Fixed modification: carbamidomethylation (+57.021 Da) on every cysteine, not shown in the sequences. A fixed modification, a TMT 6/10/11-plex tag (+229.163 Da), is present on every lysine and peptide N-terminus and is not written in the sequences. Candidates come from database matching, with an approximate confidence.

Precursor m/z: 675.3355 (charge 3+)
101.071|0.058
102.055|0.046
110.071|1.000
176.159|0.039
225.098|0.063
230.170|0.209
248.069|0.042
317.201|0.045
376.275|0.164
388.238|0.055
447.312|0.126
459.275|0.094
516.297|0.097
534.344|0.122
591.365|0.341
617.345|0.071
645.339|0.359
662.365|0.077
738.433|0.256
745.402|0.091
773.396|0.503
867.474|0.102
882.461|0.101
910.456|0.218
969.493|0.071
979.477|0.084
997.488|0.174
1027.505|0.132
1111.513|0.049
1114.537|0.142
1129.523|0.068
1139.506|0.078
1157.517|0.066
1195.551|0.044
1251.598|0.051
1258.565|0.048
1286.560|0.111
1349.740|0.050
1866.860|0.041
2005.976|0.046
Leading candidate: SAAGEQHSCEFGSAK [0.99]
Mods: only the fixed ones
Chemical formula: C79[13C]8H136N22[15N]2O29S
Theoretical neutral mass: 2022.9835 Da
Intensity explained: 94%
Bonds covered: 14 of 14
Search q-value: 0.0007
Protein's organism: Nematostella vectensis
Peptide ends: one end was not made by the enzyme
Fragment ions: 110.071 imm(H) | 773.396 b6 | 645.339 b5 | 591.365 y4 | 738.433 y5 | 910.456 b7 | 230.170 cleaved tag | 997.488 b8 | 376.275 y1 | 1114.537 y8 | 1027.505 y7 | 447.312 y2 | 534.344 y3 | 1286.560 b10 | 867.474 y6 | 882.461 a7 | 516.297 b4 | 459.275 b3 | 745.402 a6 | 979.477 b8-H2O | 1139.506 b9-H2O | 617.345 a5 | 969.493 a8 | 1129.523 a9 | 1157.517 b9 | 225.098 internal HS | 101.071 imm(Q) | 388.238 b2 | 1251.598 y9 | 1258.565 a10 | 102.055 imm(E) | 317.201 b1 | 248.069 internal SC

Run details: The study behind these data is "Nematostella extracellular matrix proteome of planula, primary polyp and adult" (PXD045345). Sampled organism(s): Nematostella vectensis. Sample details: material: decellularized mesoglea (extracellular matrix). The digestion used trypsin. Tandem mass spectra were obtained on Q Exactive.